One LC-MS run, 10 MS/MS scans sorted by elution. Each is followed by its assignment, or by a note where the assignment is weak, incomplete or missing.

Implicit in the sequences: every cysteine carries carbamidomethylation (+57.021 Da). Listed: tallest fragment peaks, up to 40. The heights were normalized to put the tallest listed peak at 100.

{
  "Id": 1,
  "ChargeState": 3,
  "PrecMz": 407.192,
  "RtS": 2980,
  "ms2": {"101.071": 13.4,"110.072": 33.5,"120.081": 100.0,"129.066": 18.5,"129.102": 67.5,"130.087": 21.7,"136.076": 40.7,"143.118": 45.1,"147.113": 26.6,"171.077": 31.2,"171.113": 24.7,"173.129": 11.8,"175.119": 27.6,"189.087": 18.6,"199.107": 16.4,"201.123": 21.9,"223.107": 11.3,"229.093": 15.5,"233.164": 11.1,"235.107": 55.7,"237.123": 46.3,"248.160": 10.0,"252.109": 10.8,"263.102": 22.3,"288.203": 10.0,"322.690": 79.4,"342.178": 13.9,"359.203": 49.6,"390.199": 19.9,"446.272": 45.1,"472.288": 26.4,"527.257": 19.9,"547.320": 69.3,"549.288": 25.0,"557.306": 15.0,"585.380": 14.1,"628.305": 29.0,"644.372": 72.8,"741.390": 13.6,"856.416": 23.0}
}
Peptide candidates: unassigned

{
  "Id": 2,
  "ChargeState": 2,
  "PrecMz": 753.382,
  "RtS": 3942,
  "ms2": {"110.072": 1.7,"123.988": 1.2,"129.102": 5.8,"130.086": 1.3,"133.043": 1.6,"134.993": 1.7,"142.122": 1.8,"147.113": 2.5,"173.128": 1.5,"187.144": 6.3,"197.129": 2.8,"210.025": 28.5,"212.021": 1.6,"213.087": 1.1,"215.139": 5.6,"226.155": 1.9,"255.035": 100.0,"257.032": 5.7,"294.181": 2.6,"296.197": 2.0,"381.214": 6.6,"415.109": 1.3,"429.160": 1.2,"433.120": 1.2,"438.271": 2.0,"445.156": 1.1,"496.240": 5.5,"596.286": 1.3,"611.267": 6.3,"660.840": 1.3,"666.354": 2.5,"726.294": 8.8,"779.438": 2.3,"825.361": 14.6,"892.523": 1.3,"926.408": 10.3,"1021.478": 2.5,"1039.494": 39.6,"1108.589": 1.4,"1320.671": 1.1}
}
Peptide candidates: unknown

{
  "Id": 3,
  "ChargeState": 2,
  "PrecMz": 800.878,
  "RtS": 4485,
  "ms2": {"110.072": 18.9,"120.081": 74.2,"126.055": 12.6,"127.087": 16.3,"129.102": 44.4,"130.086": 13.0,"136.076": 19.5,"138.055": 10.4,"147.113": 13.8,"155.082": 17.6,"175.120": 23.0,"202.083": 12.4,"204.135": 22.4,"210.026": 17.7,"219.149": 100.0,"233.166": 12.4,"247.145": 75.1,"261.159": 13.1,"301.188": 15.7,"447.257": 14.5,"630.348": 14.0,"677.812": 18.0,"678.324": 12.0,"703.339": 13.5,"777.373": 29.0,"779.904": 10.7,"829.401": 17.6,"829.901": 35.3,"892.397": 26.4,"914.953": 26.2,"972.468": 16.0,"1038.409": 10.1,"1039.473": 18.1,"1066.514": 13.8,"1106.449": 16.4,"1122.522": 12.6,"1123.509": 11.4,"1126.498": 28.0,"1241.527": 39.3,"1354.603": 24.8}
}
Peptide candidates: unidentified

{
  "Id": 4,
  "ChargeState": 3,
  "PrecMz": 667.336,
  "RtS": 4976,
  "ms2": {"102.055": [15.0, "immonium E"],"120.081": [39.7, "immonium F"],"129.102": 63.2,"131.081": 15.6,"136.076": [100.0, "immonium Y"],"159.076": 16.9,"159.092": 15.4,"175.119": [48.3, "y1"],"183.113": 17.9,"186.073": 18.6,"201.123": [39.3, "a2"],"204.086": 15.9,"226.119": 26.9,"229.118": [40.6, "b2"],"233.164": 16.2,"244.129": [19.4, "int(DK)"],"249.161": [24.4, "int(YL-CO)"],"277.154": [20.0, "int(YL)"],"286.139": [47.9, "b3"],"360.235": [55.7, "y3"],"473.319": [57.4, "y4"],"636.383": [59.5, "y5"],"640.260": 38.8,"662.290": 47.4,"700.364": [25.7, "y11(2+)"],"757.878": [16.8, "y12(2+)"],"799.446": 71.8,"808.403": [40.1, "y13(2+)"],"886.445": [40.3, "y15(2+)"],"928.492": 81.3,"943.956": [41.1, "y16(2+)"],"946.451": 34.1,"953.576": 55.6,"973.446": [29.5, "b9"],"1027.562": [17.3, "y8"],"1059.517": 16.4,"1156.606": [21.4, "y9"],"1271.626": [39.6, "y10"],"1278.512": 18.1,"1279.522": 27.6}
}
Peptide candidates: {"IDGVTDKDETE(me)FYLGKR": "highly likely"}
Order not shown by the fragments: T10-F12, G15-K16

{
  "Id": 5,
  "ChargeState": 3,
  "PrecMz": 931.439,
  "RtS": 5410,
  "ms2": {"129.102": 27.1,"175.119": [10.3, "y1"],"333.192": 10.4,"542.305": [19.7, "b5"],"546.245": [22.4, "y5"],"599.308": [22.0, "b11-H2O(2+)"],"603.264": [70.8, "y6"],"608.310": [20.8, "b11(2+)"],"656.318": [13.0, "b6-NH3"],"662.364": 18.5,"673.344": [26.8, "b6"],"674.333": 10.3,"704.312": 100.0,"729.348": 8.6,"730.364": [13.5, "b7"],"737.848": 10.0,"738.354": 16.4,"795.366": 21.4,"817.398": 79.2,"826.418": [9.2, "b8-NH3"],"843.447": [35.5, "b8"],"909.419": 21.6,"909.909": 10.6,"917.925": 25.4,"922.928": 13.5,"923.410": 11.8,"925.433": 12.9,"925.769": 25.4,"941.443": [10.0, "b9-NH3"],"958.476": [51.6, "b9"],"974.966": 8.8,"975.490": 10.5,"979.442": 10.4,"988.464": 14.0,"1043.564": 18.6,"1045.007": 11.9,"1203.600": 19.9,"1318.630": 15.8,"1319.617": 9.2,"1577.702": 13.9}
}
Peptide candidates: {"QRGSIMGLDKEGADDCILLN(deam)GPCGGR picked at isotope +2": "highly likely"}
Order not shown by the fragments: Q1-I5, K10-E11, G12-N20, P22-G25

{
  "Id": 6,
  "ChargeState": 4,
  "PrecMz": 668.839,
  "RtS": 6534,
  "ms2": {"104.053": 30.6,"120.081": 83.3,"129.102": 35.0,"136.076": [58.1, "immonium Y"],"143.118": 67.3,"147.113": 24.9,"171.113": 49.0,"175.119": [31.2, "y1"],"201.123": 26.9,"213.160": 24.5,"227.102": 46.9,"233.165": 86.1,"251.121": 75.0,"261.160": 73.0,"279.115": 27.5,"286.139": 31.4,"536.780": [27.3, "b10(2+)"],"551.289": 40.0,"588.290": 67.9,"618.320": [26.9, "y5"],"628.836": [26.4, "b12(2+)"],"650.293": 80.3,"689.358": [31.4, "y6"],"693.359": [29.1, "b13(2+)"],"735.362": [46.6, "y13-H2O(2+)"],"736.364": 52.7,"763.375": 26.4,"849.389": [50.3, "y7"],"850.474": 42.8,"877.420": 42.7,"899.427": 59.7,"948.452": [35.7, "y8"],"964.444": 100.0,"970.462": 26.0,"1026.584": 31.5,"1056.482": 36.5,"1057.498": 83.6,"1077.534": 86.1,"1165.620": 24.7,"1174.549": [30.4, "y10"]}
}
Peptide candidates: {"KTGAHYVIDSIAELPEVCAD(me)INSR": "about even"}

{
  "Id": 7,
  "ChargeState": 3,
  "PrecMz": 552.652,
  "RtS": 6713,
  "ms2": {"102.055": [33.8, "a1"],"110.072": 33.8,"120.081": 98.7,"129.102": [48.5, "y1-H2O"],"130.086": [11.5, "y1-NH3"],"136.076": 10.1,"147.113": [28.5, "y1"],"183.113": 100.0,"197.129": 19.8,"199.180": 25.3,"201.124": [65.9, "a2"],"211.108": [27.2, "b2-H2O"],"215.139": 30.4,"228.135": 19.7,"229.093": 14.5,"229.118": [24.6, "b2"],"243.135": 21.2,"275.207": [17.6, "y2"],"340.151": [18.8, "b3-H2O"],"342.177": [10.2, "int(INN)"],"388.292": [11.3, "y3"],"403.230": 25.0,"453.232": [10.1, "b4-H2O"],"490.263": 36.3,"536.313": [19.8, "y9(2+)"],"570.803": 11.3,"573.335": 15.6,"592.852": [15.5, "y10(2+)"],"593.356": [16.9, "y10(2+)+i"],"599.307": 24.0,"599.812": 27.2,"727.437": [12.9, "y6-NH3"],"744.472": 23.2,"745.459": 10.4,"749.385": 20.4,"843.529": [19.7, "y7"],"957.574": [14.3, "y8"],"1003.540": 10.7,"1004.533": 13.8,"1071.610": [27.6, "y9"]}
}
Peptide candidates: {"EVEIINNVQDLLKK picked at isotope +1": "almost certain"}
Order not shown by the fragments: E1-V2, E3-I4, V8-L11

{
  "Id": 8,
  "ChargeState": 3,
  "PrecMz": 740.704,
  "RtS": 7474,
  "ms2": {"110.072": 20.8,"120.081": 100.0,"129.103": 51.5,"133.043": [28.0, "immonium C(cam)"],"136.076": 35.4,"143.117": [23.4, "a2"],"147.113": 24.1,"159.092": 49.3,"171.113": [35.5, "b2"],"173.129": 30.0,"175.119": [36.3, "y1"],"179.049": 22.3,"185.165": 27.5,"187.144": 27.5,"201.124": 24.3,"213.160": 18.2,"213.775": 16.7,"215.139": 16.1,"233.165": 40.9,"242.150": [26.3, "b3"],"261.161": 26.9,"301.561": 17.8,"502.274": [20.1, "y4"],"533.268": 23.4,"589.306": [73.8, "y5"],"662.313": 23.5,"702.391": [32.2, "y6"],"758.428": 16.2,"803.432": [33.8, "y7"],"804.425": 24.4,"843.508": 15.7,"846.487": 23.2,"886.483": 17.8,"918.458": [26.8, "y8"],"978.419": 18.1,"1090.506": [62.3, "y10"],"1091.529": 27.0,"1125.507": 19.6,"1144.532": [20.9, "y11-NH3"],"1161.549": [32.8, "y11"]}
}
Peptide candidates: {"AVACIDLTTLAGDDTLSNVNR picked at isotope +1": "almost certain"}
Order not shown by the fragments: A1-V2, C4-L10, G12-D13, N18-N20

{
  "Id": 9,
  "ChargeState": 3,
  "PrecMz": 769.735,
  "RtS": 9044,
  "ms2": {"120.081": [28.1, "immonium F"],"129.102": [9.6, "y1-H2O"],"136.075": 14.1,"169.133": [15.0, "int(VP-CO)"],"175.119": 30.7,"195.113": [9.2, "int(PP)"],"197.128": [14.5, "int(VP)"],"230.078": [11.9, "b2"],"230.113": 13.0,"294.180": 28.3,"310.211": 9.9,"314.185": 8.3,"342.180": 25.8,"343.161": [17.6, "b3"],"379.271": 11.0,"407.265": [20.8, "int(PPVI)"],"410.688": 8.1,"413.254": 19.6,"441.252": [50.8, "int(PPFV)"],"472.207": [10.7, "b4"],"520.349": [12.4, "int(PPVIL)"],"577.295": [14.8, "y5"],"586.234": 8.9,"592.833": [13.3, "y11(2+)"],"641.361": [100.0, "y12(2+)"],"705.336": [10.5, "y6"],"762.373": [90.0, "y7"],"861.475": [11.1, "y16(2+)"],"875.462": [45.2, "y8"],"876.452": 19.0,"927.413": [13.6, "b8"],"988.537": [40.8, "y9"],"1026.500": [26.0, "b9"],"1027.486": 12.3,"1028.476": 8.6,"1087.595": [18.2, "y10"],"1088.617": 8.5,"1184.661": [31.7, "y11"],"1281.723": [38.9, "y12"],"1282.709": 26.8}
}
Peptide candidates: {"NDLENPPFVPPVILGQSLS(fo)DK": "about even", "NDLENPPFVPPVILGQS(fo)LSDK": "about even"}
The doubt is over which residue is modified.

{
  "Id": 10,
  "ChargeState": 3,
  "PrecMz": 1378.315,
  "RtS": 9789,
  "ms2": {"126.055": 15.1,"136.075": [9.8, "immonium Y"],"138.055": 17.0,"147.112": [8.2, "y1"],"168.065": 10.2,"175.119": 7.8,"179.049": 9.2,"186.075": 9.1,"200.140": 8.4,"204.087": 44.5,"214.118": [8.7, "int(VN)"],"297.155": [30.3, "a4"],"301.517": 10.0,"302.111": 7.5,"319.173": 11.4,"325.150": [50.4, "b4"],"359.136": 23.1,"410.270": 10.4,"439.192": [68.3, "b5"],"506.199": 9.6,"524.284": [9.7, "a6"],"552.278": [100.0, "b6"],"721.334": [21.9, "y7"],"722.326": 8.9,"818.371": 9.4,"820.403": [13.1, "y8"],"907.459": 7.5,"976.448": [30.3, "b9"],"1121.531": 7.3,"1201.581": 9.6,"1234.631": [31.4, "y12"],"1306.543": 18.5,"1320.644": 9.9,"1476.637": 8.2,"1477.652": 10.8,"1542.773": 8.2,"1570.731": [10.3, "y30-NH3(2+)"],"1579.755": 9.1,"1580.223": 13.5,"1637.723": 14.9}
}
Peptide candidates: {"AN(-nh3)GVNIYNFPTDDQTVADTNNVMNGHLPFAVVGSSDEVK": "less likely"}

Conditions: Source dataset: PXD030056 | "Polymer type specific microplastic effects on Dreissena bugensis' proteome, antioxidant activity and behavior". The sample originates from Dreissena rostriformis bugensis. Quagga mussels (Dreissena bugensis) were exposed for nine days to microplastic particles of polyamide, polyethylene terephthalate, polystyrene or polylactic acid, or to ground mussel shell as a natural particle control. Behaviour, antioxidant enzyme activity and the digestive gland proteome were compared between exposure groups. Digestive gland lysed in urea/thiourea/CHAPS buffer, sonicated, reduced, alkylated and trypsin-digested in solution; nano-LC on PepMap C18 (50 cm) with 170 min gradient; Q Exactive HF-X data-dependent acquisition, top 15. Sample details: material: digestive gland. The peptides result from digestion with trypsin. MS/MS acquired on Q Exactive HF-X.